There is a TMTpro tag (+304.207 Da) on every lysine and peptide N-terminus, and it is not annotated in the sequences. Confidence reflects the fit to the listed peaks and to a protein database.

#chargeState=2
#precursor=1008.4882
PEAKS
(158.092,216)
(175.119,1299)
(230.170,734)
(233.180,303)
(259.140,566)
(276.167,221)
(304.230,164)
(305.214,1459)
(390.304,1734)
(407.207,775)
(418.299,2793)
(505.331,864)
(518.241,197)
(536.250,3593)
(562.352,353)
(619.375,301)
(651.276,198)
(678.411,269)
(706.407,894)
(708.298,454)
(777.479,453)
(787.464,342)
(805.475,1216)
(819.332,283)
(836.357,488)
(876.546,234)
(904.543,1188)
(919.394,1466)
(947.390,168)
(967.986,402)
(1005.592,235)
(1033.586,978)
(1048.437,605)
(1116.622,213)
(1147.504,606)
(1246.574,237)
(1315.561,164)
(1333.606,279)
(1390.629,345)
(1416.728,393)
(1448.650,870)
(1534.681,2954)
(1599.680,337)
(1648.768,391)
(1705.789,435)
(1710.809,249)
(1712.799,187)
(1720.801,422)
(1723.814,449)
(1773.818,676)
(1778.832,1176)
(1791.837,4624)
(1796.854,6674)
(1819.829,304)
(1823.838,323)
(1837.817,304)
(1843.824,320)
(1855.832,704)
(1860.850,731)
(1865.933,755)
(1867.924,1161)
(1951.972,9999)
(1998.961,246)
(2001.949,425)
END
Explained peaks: 175.119 y1 +R, 276.167 y2 +T, 407.207 y3 +M, 536.250 y4 +E, 651.276 y5 +D, 708.298 y6 +G, 836.357 y7 +Q, 418.299 b1 +I, 505.331 b2 +S, 562.352 b3 +G, 619.375 b4 +G, 706.407 b5 +S, 805.475 b6 +V, 904.543 b7 +V, 1033.586 b8 +E, 158.092 y1-NH3, 259.140 y2-NH3, 518.241 y4-H2O, 819.332 y7-NH3, 919.394 y8-CH4SO, 1048.437 y9-CH4SO, 1147.504 y10-CH4SO, 1246.574 y11-CH4SO, 1333.606 y12-CH4SO, 1390.629 y13-CH4SO, 1534.681 y15-CH4SO, 787.464 b6-H2O, 1116.622 b9-CH4SO, 1416.728 b12-CH4SO, 1823.838 b15-H2O, 390.304 a1, 678.411 a5, 777.479 a6, 876.546 a7, 1005.592 a8, 305.214 whole tag
Hits:
* ISGGSVVEM(ox)QGDEMTR: almost certain, 99%
PTMs: oxidation on M9; Calculated mass: 2014.9624 Da; Precursor mass error: -0.3 ppm; Cleavages seen: 15 of 15; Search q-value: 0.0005; Source protein: Isocitrate dehydrogenase [NADP] cytoplasmic (IDH1, O75874); Location: 5-20; Order not shown by the fragments: none

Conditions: The origin of the sample is Homo sapiens. Protein cleavage by trypsin. MS used: Q Exactive HF-X. Fragments with a clear isotope pattern were recalculated as singly charged ions.